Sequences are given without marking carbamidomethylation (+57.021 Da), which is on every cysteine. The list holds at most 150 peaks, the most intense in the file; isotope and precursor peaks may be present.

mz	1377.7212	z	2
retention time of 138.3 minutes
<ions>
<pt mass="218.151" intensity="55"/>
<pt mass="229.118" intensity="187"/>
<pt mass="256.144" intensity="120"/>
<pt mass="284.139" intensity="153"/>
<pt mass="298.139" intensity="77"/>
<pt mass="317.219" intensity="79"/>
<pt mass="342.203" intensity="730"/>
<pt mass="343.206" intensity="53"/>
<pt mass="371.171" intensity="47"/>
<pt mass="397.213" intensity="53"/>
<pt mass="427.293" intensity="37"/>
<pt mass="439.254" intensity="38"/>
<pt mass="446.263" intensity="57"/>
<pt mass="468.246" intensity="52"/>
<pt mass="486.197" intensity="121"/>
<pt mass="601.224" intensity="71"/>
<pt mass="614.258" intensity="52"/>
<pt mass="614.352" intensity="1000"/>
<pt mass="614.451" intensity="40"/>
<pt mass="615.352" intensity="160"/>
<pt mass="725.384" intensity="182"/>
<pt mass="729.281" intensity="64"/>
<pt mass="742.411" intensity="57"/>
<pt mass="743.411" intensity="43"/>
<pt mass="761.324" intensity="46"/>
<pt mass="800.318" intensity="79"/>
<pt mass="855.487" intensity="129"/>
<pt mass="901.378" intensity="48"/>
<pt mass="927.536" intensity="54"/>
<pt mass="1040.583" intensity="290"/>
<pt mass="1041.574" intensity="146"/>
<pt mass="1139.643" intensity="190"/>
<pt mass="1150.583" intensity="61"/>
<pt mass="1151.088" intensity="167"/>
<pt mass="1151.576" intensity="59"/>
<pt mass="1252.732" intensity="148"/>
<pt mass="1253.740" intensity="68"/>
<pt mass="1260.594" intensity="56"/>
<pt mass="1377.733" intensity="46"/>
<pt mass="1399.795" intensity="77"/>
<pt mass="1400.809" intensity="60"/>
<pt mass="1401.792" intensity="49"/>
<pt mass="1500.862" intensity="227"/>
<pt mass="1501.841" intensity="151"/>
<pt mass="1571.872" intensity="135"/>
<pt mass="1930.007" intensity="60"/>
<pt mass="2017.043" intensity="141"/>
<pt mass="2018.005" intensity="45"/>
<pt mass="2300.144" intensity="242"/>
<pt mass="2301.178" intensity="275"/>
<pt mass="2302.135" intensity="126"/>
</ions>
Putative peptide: IDIIPWSDDQATFLVNALQPAEVAK - 0.99
PTMs: none | Monoisotopic mass: 2753.4276 Da | Error: +0.1 ppm | Cleavages seen: 17 of 24 | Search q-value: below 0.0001 | Taxon: Paracoccus denitrificans | Residues the ladder does not order: I1-D2, P5-W6, D8-Q10, N16-A17, P20-A21, A24-K25
Peak labels:
m/z 614.35: y6
m/z 342.20: b3
m/z 1040.58: y10
m/z 2300.14: y21
m/z 1500.86: y14
m/z 1139.64: y11
m/z 229.12: b2
m/z 725.38: y7-NH3
m/z 615.35: y6 isotope
m/z 284.14: int. PW
m/z 1252.73: y12
m/z 2017.04: y19
m/z 1571.87: y15
m/z 855.49: y8
m/z 486.20: int. PWSD
m/z 256.14: int. PW-CO
m/z 317.22: y3
m/z 298.14: int. PAE
m/z 1399.80: y13
m/z 601.22: int. PWSDD
m/z 1253.74: y12 isotope
m/z 729.28: int. PWSDDQ
m/z 1150.58: y21++
m/z 1400.81: y13 isotope
m/z 1930.01: y18
m/z 742.41: y7
m/z 446.26: y4
m/z 218.15: y2
m/z 343.21: b3 isotope
m/z 468.25: int. PAEVA
m/z 371.17: int. PWS
m/z 1377.73: precursor++
m/z 743.41: y7 isotope
m/z 439.25: int. DIIP

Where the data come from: The sample was obtained from Paracoccus denitrificans PD1222. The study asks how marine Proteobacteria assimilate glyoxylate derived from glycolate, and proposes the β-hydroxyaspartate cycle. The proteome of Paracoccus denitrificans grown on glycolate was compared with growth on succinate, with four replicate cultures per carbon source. Experimental condition: strain: PD1222; material: cells; time: mid-exponential phase; extract: SDS lysate, tryptic peptides (SP3). The proteins were cleaved with trypsin. Instrument = Q Exactive.